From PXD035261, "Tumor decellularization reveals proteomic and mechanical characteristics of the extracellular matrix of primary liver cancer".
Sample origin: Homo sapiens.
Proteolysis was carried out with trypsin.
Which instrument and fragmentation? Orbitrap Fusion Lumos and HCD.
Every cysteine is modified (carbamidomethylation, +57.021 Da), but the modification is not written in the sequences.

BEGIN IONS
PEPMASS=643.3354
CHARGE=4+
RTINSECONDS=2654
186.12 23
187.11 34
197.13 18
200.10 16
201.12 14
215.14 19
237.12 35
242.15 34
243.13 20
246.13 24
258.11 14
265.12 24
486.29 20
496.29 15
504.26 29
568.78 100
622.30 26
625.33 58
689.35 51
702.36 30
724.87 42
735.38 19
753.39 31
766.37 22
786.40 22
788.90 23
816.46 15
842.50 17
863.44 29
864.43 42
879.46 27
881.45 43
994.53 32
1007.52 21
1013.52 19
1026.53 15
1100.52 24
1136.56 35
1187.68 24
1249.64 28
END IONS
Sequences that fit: {"KLHEEEIQELQAQIQEQHVQI": "secure, 99%"}
Mods: none; Formula: C111H180N32O38; Calculated monoisotopic mass: 2569.3136 Da; Mass error: -0.4 ppm; Backbone bonds with an ion: 11 of 20; Protein's organism: Homo sapiens; Neutral mass: 2569.312 Da; Cleavage: one end was not made by the enzyme
Labelled peaks: int(QA) = 200.10 | y2-H2O+ = 242.15 | y2-NH3+ = 243.13 | int(QE) = 258.11 | y4+ = 496.29 | b8++ = 504.26 | b9++ = 568.78 | b10++ = 625.33 | b11++ = 689.35 | b12++ = 724.87 | y6-H2O+ = 735.38 | y6+ = 753.39 | b6+ = 766.37 | b13++ = 788.90 | y7-H2O+ = 863.44 | y7-NH3+ = 864.43 | b7+ = 879.46 | y7+ = 881.45 | y8+ = 994.53 | b8+ = 1007.52 | b9+ = 1136.56 | b10+ = 1249.64